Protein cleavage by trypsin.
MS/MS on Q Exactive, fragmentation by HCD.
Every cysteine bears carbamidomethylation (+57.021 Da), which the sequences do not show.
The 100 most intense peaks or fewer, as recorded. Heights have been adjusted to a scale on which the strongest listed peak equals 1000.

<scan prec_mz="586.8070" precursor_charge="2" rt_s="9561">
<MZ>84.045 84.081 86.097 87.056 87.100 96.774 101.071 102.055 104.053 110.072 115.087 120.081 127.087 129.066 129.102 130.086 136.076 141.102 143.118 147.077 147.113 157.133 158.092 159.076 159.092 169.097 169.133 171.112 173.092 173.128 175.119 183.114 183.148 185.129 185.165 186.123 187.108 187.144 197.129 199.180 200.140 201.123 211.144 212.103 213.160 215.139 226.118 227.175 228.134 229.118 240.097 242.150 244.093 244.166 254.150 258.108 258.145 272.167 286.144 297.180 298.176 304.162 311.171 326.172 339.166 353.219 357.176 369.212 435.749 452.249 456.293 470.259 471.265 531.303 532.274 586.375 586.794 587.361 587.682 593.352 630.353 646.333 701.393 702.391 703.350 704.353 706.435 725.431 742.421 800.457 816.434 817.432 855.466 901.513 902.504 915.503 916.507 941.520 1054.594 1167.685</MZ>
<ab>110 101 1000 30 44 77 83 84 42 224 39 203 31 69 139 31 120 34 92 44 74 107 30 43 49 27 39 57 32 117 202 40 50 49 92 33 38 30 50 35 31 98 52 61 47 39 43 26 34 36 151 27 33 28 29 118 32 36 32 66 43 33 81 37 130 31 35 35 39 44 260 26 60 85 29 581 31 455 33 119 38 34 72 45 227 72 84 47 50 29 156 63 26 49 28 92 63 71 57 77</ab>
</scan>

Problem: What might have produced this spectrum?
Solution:
  EQVLGDLGWR - 99%

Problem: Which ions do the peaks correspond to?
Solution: immonium E-H2O (84.045), immonium L/I (86.097), immonium L/I 13C (87.100), immonium Q (101.071), a1+ (102.055), y1-NH3+ (158.092), immonium W (159.092), y1+ (175.119), b2-H2O+ (240.097), b2+ (258.108), b3-H2O+ (339.166), b3+ (357.176), b4-H2O+ (452.249), b4+ (470.259), y4+ (531.303), y5+ (646.333), y6+ (703.350), y6+ 13C (704.353), y7+ (816.434), y7+ 13C (817.432), y8+ (915.503), y8+ 13C (916.507)

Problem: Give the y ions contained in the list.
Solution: y1, y4, y5, y6, y7 and y8.

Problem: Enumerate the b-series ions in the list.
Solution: b2, b3 and b4.

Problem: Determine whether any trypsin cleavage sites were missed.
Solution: No site was missed.

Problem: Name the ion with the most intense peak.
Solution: The peak at m/z 86.097 is immonium L/I: the immonium ion of leucine or isoleucine.